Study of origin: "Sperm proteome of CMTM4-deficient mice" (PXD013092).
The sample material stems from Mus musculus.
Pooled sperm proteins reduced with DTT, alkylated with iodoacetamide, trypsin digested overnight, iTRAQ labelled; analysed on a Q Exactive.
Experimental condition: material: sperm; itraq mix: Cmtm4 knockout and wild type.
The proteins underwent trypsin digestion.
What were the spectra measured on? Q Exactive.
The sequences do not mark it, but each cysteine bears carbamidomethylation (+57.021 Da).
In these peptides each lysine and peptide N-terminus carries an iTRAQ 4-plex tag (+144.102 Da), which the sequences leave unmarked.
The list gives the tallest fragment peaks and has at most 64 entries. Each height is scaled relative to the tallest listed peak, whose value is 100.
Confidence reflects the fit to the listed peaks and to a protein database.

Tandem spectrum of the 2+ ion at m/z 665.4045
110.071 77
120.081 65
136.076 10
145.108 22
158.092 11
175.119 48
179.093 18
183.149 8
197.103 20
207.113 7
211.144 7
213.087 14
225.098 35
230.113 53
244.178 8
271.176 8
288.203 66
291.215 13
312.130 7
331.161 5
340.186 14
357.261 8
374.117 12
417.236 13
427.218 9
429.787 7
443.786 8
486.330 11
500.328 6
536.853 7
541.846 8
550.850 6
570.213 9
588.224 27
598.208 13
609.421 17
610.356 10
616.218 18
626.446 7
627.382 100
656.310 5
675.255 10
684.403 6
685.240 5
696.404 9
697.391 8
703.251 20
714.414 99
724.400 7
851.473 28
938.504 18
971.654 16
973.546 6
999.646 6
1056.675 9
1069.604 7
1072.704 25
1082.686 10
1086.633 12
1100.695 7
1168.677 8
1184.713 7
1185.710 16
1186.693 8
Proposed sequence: VILRPYLTPN
Estimated confidence: 0.99
Alternative assignments: none
Mods: only the fixed ones
Error: +0.5 ppm
Intensity explained: 23%
Cleavages seen: 6 of 9
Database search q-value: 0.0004
Observed mass: 1328.794 Da
Order taken from the database: L3-R4, P5-Y6, P9-N10
Identified fragments: immonium Y at 136.08, intact tag at 145.11, y2-NH3 at 213.09, y2 at 230.11, b1 at 244.18, y3 at 331.16, b2 at 357.26, y4-NH3 at 427.22, b6^2+ at 443.79, b7^2+ at 500.33, b8-H2O^2+ at 541.85, b8^2+ at 550.85, b4-NH3 at 609.42, b4 at 626.45, a7 at 971.65, y8 at 973.55, b7 at 999.65, y9-NH3 at 1069.60, a8 at 1072.70, b8-H2O at 1082.69, y9 at 1086.63, b8 at 1100.70